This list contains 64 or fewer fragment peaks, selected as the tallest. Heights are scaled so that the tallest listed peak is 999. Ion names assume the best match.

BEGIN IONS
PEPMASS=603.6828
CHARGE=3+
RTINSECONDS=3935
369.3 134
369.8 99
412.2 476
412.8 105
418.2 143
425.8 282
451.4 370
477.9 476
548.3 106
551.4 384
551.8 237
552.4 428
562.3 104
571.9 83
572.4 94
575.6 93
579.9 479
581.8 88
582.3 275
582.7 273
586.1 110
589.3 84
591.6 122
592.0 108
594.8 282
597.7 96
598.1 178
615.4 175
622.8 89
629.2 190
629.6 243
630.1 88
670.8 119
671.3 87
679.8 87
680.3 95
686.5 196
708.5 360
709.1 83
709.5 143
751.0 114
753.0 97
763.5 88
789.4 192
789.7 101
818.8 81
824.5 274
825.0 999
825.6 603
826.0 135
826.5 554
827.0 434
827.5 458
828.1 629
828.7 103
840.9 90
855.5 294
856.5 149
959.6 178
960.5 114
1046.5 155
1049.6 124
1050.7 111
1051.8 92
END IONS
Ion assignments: 451.4 [y1] | 552.4 [y2] | 708.5 [y4] | 855.5 [y5] | 562.3 [y7^2] | 615.4 [b4] | 686.5 [b5] | 412.2 [b6^2] | 477.9 [b7^2] | 551.4 [b8^2] | 579.9 [b9^2] | 629.6 [b10^2] | 679.8 [b11^2] | 856.5 [y5 M+1]
Leading candidate: (tmtpro)-GGVPAHMFGVTK(tmtpro)
Confidence: 0.99
Other possibilities: none in contention
Mods: a TMTpro tag on the N-terminus and a TMTpro tag on K12
Formula: C70[13C]14H135N17[15N]4O20S
Mass error: +0.1 ppm
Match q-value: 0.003
Protein's organism: Homo sapiens
Measured neutral mass: 1808.027 Da

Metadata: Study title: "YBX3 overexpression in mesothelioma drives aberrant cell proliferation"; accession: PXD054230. The specimen is from Homo sapiens. The sample: material: cultured cells; mixed conditions: mesothelioma patient-derived cell lines 7T, 8T, 13T and healthy primary control cells. Enzyme: trypsin. MS2 spectra: CID, acquired on Orbitrap Fusion Lumos. MS2 resolution: low (0.5 m/z tolerance).